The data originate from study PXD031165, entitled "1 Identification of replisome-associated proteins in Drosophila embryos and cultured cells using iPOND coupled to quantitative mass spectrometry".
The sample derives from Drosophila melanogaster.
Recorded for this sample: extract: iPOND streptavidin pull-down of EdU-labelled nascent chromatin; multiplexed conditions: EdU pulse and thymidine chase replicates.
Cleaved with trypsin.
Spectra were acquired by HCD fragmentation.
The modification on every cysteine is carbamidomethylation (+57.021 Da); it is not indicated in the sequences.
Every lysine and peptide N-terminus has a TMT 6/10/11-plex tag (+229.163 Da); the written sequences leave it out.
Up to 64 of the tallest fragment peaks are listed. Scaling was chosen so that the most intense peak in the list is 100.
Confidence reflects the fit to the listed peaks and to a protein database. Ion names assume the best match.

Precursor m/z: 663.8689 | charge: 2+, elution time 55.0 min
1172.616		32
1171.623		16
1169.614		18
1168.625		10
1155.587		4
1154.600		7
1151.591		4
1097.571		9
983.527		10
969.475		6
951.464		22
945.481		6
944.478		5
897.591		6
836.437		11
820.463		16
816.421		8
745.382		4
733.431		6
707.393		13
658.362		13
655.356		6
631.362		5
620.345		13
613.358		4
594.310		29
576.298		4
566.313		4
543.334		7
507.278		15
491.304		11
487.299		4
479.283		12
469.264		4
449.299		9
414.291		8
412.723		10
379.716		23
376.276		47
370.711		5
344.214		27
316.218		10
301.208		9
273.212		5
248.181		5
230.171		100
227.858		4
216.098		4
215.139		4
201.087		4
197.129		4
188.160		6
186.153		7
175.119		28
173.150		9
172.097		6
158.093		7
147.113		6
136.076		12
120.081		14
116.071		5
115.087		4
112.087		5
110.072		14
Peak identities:
376.276 → y1 +K
491.304 → y2 +D
620.345 → y3 +E
733.431 → y4 +I
820.463 → y5 +S
983.527 → y6 +Y
344.214 → b1 +N
507.278 → b2 +Y
594.310 → b3 +S
707.393 → b4 +I
836.437 → b5 +E
951.464 → b6 +D
576.298 → b3-18
316.218 → a1
479.283 → a2
566.313 → a3
655.356 → parent-17^2+
136.076 → Imm-Y
230.171 → whole tag
Shortlist:
1. NYSIEDK (prob. 99%)
PTMs: only the fixed ones; Elemental formula: C53[13C]8H97N11[15N]2O19; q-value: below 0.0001; Observed mass: 1325.723 Da; Order not fixed by the main ion series: none